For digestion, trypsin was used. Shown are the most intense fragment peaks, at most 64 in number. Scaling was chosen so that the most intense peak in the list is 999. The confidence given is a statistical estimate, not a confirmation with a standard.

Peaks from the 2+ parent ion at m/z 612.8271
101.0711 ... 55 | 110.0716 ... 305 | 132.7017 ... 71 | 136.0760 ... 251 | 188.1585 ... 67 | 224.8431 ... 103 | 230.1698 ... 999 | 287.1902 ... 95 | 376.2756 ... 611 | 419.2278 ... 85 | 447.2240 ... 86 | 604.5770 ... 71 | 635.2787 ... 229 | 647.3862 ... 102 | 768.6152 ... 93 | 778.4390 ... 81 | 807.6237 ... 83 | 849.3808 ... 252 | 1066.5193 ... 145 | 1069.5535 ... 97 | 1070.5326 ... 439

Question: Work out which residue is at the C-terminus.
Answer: Lysine (K).

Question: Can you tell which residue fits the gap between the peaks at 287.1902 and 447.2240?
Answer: The separation is 160.0338, consistent with cysteine (C) with carbamidomethylation at residue mass 160.0306.

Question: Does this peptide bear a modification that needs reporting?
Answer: Yes, modified as follows: a TMT 6/10/11-plex tag on the N-terminus, carbamidomethylation on C2 and a TMT 6/10/11-plex tag on K7.

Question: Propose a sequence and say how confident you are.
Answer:
  (+229.16)-GC(+57.02)MGVDK(+229.16) (prob. 99%)

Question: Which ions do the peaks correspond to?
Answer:
whole tag 230.1698
y1 376.2756
b6 849.3808
b4 635.2787
y4 647.3862
b1 287.1902
b2 447.2240
a2 419.2278
y5 778.4390